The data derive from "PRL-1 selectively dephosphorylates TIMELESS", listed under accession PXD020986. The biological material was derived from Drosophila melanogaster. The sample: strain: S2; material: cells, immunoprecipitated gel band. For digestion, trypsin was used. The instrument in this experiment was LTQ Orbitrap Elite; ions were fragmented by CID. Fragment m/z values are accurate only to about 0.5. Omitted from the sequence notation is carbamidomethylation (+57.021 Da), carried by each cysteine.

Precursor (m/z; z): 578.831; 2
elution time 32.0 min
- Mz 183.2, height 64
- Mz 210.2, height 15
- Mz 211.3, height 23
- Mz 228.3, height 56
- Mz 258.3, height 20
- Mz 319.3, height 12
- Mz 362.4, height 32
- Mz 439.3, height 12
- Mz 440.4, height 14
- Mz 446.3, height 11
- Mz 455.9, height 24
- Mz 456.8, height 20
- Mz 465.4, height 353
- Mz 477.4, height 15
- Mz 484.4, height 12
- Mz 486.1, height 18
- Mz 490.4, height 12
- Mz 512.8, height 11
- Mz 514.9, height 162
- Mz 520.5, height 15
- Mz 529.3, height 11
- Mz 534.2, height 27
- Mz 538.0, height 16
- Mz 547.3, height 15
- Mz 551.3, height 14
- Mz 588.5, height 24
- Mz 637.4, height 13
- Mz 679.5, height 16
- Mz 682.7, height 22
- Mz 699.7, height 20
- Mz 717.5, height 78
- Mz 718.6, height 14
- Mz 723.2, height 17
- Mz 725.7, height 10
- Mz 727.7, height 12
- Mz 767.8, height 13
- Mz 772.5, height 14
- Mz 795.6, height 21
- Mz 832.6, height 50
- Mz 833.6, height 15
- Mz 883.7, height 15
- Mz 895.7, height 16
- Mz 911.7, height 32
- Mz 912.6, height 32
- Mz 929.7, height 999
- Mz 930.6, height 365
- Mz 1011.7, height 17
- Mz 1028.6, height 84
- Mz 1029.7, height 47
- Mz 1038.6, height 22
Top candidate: KVPDEILSQK
How sure: 0.99
Not ruled out: none
Calculated monoisotopic mass: 1155.6499 Da; Intensity explained: 82%; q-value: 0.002; From protein: Period circadian protein (per, P07663); Measured neutral mass: 1155.647 Da; Stretches of unproven order: S8-K10
Annotated peaks: [(929.7, "y8"), (930.6, "y8 isotope"), (465.4, "y8^2+"), (514.9, "y9^2+"), (1028.6, "y9"), (717.5, "y6"), (228.3, "b2"), (832.6, "y7"), (1029.7, "y9 isotope"), (912.6, "y8-NH3"), (911.7, "y8-H2O"), (362.4, "y3"), (588.5, "y5"), (211.3, "b2-NH3"), (682.7, "b6"), (795.6, "b7"), (258.3, "y2-NH3"), (833.6, "y7 isotope"), (718.6, "y6 isotope")]